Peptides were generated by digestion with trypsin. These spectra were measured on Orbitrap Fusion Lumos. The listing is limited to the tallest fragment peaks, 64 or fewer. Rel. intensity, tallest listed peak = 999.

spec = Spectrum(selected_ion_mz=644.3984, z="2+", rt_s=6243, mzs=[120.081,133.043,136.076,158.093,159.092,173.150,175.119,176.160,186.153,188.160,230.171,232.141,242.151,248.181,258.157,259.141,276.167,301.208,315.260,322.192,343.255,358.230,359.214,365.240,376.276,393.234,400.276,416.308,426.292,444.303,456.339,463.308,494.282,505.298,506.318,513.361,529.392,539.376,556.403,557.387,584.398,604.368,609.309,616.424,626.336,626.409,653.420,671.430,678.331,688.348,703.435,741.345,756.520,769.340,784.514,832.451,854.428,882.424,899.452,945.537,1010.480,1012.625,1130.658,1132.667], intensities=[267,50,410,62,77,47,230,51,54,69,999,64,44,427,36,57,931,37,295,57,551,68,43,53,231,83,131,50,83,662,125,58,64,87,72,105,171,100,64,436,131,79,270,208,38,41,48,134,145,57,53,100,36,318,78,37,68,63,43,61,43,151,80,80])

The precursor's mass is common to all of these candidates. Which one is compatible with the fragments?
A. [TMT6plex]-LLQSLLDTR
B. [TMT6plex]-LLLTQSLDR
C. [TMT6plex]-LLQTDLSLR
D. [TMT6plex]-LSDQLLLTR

Option A.

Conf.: secure, 99%
Peak assignments: 158.093 (y1-NH3) | 175.119 (y1) | 230.171 (cleaved tag) | 258.157 (y2-H2O) | 259.141 (y2-NH3) | 276.167 (y2) | 315.260 (a1) | 343.255 (b1) | 456.339 (b2) | 556.403 (a3) | 584.398 (b3) | 653.420 (b4-H2O) | 671.430 (b4) | 756.520 (a5) | 784.514 (b5) | 832.451 (y7) | 945.537 (y8) | 1012.625 (b7)